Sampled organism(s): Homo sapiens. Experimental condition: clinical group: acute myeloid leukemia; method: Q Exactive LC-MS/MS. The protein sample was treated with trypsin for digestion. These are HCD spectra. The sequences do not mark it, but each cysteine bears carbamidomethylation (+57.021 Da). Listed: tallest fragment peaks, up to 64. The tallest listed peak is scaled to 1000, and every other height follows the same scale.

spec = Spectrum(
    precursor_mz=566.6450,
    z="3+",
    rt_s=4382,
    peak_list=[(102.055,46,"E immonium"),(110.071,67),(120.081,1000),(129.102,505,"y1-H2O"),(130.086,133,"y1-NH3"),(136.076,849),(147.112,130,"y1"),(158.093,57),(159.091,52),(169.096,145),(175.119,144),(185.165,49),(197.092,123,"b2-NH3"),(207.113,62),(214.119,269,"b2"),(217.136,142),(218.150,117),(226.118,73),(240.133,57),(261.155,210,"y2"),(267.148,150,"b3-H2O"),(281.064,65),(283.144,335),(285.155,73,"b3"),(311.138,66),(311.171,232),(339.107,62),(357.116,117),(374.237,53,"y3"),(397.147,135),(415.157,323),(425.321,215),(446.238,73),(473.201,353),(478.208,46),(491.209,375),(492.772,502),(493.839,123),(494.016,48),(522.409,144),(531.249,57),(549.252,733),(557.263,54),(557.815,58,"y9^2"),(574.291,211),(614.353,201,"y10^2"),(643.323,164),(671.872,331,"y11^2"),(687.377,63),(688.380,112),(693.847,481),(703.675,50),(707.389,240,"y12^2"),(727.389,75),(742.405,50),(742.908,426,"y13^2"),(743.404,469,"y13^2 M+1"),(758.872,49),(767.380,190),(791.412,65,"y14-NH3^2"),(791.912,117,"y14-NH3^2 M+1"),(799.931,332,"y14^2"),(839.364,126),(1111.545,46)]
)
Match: VNAADIENRVLELNK (confidence 0.99)
Modified residues: none
Molecular formula: C72H124N22O25
Monoisotopic mass: 1696.9108 Da
Matched intensity: 32%
Backbone bonds with an ion: 9 of 14
Taxon: Homo sapiens
Observed mass: 1696.913 Da
Stretches of unproven order: E7-E12